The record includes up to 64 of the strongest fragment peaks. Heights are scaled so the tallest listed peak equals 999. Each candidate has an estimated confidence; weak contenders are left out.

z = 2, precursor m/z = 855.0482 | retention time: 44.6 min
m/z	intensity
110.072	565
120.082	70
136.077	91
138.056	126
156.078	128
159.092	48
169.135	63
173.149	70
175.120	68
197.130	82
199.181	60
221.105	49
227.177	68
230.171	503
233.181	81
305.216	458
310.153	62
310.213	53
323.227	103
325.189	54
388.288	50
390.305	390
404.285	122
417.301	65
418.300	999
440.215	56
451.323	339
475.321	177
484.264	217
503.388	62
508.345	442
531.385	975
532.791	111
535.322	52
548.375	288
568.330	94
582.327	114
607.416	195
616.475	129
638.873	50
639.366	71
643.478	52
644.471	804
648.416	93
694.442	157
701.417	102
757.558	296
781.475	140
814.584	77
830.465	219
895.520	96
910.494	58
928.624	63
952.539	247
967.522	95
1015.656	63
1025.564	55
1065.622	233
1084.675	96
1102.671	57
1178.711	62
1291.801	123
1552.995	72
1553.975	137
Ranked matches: {"[+304.2071]-LLIIGNSSVGK[+304.2071]": "40%", "[+304.2071]-ILIIGNSSVGK[+304.2071]": "40%", "[+304.2071]-LLLIGNSSVGK[+304.2071]": "20%"}
The sequence fits with Ile and with Leu.
Neutral mass: 1708.082 Da
Peak assignments, assuming the first:
ion	m/z
b1	418.300
b2	531.385
b3	644.471
whole tag	305.216
y2	508.345
a1	390.305
y1	451.323
b4	757.558
y7	952.539
y8	1065.622
y3	607.416
y4	694.442
y5	781.475
a3	616.475
y10	1291.801
b8-H2O	1084.675
y6	895.520
b5	814.584
int LI	227.177
b6	928.624
b7	1015.656
a2	503.388
y9	1178.711
int LI-CO	199.181
b8	1102.671

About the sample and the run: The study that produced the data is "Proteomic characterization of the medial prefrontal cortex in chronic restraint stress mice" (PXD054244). In terms of species, the sample is from Mus musculus. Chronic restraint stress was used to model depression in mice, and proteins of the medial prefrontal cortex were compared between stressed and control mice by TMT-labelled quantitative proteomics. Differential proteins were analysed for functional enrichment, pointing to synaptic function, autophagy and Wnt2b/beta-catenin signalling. The sample: material: medial prefrontal cortex. Digested with trypsin. Data acquired on Orbitrap Fusion Lumos.